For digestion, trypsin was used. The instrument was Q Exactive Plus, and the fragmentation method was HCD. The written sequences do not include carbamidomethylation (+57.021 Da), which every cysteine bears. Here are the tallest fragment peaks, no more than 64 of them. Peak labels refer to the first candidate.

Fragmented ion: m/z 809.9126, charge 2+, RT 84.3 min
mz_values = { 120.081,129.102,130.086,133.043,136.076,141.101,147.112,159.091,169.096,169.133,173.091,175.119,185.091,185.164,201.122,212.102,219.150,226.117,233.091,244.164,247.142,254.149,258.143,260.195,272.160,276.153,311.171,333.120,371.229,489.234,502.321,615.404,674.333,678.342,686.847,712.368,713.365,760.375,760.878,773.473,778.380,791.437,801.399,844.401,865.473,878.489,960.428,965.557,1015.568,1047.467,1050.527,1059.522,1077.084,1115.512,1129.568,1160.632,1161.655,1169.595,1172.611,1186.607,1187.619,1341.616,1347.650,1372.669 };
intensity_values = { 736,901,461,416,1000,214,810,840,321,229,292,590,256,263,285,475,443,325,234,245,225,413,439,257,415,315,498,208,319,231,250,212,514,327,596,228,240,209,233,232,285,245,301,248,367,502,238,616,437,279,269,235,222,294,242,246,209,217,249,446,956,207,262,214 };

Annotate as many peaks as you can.
  147.11 y1 +K
  260.20 y2 +I
  791.44 y7
  878.49 y8 +S
  1129.57 y10 +NH
  1186.61 y11 +G
  1372.67 y12 +W
  686.85 y12^2
  760.38 y13^2 +F
  247.14 b2 +VF
  129.10 y1-H2O
  130.09 y1-NH3
  1169.60 y11-NH3
  678.34 y12-NH3^2
  1341.62 b12-H2O
  219.15 a2
  801.40 prec-NH3^2
  120.08 F immonium
  159.09 W immonium
  760.88 y13^2 isotope

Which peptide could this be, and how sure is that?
{"VFWGNHSLETSTIK": 0.99}